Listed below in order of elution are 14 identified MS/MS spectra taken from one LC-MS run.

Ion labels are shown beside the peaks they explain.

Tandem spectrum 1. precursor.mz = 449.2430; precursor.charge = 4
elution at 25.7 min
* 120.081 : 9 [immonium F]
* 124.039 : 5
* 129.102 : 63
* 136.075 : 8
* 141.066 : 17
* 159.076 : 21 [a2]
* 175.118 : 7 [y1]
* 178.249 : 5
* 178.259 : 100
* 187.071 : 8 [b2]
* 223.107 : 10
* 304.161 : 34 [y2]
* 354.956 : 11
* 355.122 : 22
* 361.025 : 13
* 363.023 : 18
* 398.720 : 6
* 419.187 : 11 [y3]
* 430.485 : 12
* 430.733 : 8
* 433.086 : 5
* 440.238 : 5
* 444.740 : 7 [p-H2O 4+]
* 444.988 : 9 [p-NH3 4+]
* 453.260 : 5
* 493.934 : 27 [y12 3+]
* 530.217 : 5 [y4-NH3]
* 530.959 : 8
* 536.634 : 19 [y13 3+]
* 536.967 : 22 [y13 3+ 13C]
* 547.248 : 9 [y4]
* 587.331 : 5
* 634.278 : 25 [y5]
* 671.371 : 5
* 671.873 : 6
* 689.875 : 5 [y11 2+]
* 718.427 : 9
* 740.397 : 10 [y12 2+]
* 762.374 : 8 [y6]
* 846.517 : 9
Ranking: {"GEKTFRTLVKSQDER": "99%"}

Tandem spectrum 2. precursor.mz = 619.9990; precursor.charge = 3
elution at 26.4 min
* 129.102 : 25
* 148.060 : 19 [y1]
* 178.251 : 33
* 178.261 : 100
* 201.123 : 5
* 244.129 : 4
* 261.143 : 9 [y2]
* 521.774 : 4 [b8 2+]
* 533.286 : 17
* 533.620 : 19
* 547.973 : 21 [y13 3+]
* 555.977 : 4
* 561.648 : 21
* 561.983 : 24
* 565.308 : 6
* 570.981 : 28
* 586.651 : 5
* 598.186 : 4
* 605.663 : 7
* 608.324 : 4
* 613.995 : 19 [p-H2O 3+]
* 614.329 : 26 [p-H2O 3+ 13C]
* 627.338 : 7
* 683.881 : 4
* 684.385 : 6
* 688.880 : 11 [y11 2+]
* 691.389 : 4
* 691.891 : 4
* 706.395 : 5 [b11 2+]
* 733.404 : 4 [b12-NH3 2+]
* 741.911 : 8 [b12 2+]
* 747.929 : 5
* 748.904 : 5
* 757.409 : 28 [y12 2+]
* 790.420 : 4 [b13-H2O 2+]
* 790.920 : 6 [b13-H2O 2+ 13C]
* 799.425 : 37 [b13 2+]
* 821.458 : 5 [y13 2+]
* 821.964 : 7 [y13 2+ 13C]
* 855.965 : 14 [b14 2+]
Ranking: {"TDKHFREKLQKADIE": "99%"}

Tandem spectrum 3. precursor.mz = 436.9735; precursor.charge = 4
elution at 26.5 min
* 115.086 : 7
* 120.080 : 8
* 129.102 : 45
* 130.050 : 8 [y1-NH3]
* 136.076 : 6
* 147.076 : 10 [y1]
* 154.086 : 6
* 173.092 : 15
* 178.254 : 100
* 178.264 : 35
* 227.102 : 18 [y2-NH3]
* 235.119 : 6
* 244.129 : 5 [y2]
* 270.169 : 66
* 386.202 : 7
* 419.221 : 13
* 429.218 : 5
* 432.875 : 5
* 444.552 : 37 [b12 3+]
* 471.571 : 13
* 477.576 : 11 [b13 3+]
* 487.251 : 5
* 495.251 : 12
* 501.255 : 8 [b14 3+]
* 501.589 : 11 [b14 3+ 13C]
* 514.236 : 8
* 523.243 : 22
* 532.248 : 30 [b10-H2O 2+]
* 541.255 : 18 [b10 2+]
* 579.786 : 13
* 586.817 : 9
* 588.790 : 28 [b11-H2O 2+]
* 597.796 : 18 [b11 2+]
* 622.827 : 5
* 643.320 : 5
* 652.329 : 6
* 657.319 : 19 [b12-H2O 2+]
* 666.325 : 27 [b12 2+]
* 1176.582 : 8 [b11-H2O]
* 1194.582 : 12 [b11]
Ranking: {"EQGHRAEATTLHVAPQ": "90%"}

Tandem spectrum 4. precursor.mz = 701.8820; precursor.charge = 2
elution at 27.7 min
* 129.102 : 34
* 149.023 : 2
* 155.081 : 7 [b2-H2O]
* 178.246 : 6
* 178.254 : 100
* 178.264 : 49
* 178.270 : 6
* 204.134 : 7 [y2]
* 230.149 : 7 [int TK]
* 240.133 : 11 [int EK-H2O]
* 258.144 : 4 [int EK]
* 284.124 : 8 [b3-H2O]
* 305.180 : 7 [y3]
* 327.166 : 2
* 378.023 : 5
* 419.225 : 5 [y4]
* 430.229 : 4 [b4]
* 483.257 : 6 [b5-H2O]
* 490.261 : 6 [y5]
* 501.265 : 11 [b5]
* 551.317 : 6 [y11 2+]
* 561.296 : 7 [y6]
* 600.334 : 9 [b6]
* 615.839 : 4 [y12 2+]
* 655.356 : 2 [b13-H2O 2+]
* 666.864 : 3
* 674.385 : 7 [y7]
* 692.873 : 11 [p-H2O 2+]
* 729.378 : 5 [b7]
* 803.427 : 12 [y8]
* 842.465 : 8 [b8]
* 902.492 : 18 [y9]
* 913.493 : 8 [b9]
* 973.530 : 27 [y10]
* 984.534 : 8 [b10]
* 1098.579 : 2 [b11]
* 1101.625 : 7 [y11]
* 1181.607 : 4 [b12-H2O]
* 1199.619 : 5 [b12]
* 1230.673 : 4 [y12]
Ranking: {"ATEKAVELAANTKG": "99%"}

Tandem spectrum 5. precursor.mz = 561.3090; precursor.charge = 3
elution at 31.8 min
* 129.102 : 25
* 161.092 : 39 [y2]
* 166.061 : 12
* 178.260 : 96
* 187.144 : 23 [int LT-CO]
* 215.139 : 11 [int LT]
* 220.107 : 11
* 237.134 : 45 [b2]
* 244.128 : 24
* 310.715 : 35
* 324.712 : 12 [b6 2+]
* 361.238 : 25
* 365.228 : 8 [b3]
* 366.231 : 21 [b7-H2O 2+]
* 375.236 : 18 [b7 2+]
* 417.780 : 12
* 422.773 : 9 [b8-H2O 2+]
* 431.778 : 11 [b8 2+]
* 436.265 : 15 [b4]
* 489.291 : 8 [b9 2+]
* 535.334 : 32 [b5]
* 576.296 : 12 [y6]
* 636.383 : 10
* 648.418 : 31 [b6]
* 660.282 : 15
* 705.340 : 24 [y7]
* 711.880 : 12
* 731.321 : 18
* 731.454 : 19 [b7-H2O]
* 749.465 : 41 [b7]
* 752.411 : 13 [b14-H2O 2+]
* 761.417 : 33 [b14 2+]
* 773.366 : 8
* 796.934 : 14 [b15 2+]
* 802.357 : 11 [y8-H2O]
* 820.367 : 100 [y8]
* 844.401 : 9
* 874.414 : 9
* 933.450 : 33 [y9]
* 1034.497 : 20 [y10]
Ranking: {"VHKAVLTIDEKGTEAA": "99%"}

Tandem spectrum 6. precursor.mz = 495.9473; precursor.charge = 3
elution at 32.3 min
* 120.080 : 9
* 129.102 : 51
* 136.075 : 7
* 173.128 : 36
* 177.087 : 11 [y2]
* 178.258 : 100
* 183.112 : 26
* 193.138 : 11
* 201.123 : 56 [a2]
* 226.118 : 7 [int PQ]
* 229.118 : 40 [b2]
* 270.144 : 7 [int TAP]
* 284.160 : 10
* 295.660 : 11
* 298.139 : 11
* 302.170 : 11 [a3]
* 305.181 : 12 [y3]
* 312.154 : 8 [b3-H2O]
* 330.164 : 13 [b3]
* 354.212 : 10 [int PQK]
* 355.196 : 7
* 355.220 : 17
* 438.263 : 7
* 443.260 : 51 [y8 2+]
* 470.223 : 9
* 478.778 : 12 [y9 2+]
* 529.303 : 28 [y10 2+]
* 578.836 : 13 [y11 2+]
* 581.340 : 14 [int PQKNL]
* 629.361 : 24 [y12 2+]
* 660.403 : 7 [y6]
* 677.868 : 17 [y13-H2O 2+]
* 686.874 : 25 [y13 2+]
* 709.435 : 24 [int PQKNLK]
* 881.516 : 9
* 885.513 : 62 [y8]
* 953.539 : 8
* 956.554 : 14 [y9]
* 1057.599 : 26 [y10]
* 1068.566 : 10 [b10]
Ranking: {"LDTVTAPQKNLKSA": "99%"}

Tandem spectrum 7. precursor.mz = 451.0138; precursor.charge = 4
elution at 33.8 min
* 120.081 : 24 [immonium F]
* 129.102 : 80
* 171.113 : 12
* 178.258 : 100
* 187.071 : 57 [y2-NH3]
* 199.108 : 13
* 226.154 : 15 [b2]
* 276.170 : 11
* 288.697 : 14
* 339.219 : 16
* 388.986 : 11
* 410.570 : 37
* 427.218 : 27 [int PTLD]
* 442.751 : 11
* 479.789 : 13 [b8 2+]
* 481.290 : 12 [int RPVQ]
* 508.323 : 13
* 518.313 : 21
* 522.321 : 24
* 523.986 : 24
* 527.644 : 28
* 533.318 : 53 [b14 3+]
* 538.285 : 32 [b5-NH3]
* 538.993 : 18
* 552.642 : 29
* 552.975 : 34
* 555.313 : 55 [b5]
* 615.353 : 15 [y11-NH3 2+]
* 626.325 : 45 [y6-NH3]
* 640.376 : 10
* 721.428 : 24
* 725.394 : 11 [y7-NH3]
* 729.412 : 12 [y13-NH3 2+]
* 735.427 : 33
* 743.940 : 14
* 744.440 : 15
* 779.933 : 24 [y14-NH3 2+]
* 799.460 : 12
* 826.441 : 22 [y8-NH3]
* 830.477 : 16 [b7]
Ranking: {"KPTLDFKKTVSRPVQG": "90%"}

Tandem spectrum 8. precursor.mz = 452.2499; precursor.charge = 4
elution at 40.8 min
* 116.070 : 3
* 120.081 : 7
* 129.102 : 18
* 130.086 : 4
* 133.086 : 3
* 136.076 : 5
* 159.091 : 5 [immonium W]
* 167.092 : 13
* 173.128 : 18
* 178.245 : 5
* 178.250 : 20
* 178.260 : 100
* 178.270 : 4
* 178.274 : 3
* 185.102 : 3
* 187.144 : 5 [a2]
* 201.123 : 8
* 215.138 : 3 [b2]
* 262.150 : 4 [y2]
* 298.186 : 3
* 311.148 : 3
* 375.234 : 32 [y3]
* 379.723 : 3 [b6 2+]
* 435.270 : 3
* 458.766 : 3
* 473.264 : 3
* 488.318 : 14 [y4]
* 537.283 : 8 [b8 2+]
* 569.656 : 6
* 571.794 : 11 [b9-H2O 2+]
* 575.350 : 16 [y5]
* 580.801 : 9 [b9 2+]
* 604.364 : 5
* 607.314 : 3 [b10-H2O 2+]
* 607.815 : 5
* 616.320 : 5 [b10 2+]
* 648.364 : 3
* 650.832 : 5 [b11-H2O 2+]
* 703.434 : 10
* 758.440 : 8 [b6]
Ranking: {"ITHRIHWESASLLRS": "99%"}

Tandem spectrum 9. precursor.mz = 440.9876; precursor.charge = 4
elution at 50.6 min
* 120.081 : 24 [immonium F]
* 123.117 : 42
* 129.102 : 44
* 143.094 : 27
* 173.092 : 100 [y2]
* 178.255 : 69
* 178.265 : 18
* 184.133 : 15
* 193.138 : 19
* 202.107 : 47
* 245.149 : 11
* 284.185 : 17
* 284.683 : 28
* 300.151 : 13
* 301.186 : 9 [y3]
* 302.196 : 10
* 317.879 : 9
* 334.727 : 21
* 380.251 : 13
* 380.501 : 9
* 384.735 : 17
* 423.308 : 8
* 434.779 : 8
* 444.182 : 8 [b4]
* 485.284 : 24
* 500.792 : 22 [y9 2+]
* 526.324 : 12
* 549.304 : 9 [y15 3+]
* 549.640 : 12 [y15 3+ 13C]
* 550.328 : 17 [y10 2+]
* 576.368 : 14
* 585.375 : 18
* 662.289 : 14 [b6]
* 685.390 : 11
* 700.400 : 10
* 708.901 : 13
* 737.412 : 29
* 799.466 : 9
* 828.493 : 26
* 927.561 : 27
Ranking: {"DGDRFAVTRDLTLKPG": "90%"}

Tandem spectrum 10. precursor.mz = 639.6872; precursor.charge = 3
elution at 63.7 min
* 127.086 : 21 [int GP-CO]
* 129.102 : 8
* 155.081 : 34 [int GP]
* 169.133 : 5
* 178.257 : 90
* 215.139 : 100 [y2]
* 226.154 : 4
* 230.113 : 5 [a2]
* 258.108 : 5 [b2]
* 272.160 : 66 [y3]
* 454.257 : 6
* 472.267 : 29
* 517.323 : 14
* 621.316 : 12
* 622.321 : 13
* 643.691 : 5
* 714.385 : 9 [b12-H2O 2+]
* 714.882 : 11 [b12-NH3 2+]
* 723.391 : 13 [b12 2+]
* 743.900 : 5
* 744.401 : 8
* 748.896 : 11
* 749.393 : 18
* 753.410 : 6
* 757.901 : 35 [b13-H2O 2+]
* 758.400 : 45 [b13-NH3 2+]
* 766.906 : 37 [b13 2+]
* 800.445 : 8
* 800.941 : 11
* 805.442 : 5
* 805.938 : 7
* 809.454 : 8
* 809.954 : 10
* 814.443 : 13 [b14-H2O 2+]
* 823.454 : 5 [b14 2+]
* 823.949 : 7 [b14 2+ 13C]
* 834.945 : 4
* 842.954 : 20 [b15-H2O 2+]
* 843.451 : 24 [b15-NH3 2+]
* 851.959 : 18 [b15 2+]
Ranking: {"QEEKILRYALSNSIGPV": "90%"}

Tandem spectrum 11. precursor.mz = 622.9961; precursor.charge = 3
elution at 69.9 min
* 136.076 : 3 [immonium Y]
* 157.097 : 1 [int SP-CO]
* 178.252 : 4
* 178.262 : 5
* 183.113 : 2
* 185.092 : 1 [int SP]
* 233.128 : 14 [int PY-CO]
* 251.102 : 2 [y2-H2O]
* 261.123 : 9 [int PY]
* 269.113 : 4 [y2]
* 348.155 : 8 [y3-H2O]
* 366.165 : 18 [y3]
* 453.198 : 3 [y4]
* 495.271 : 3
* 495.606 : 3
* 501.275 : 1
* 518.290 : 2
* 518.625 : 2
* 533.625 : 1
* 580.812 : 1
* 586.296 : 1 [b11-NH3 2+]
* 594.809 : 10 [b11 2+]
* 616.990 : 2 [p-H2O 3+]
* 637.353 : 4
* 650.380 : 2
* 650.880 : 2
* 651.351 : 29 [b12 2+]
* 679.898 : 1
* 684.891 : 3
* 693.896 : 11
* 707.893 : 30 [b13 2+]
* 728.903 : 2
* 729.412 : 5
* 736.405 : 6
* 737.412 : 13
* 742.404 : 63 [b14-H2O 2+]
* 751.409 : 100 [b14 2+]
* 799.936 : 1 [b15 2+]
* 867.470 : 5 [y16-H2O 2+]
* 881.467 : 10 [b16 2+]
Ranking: {"DSGPRRYTIAALLSPYS": "90%"}

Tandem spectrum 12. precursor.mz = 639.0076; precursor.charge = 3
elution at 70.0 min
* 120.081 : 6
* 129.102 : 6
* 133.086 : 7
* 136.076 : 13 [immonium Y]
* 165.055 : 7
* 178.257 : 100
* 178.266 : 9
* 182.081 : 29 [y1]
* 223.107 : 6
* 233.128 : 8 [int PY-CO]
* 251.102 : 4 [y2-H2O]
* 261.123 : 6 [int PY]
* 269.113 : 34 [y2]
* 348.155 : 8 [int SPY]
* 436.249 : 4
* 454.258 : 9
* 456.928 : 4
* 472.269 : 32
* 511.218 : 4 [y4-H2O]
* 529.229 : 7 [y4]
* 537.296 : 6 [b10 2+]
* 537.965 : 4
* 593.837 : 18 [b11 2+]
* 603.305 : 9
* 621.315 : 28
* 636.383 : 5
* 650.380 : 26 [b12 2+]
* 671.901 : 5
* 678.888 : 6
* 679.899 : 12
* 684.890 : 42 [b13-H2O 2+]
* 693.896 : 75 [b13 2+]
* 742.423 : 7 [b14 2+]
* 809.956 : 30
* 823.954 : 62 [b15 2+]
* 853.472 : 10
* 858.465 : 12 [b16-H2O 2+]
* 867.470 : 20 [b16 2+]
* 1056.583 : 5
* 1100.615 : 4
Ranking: {"SGPRRYTIAALLSPYSY": "90%"}

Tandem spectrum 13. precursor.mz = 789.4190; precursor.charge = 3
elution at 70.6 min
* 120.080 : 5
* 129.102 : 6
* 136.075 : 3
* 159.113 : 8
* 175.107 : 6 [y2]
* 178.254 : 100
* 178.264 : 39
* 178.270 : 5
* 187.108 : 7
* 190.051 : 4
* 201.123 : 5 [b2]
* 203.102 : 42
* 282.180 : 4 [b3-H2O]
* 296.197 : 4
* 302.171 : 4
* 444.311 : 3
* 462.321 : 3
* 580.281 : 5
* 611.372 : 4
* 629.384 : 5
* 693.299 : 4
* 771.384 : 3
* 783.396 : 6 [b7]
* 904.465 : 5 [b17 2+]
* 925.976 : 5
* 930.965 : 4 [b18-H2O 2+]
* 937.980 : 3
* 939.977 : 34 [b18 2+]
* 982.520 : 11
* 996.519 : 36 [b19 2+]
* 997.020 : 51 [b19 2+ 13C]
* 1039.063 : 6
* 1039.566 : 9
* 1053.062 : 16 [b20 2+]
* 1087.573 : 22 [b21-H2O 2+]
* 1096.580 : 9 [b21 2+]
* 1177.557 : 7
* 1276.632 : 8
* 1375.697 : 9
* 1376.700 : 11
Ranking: {"ISVPDRDPASPLRMANSALISVG": "90%"}

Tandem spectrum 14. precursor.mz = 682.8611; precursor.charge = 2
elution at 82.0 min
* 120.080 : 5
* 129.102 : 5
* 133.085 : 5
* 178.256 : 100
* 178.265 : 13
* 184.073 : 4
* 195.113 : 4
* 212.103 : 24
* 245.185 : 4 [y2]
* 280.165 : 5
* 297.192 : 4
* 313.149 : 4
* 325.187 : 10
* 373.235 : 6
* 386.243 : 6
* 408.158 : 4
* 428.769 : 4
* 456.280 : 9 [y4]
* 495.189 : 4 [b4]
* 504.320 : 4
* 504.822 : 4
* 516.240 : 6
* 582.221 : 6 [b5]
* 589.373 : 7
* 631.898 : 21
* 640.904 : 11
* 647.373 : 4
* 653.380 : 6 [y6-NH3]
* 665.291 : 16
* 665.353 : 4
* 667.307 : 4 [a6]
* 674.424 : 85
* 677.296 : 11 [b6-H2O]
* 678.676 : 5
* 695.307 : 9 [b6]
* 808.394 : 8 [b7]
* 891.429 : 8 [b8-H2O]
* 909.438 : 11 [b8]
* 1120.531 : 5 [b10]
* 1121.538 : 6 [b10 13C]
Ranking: {"SPM[+15.9949]YSIITPNIL": "99%"}

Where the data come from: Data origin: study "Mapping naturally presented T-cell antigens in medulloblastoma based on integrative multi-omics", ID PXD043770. The material is from Homo sapiens. The sample: material: brain tumor tissue; clinical group: medulloblastoma; extract: HLA class II immunoprecipitation (Tü39 and L243). No protease was added before measurement. Fragment spectra were generated by HCD and measured on Orbitrap Fusion Lumos.